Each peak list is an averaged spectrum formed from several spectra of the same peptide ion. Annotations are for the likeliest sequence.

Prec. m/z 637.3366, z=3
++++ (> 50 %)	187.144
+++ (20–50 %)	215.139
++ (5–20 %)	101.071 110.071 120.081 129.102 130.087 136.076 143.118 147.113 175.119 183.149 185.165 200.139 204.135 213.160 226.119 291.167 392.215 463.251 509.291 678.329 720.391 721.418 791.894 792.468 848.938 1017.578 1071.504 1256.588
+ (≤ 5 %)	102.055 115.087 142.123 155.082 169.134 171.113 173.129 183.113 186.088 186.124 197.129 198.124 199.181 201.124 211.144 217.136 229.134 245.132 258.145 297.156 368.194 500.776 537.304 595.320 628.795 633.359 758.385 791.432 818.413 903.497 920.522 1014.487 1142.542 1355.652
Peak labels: 226.119 [y2 +GK-(+21.98)] | 1014.487 [y11] | 1071.504 [y12 +G] | 1142.542 [y13 +A] | 1256.588 [y14 +N] | 628.795 [y14 2+] | 1355.652 [y15 +V] | 678.329 [y15 2+] | 791.894 [y17 2+ +NL] | 215.139 [b2 +TI] | 197.129 [b2-H2O] | 187.144 [a2] | 258.145 [internal SGL]
Candidate: TILNLVNAGNSASGLATSGK with a sodium ion in place of a proton (+21.982 Da); the site is not settled
Certainty: high
Competing matches: none
From protein: Antigen 43 (flu, P39180) | Protein's organism: Escherichia coli

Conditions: The sample derives from Escherichia coli. Method used for fragmentation: HCD.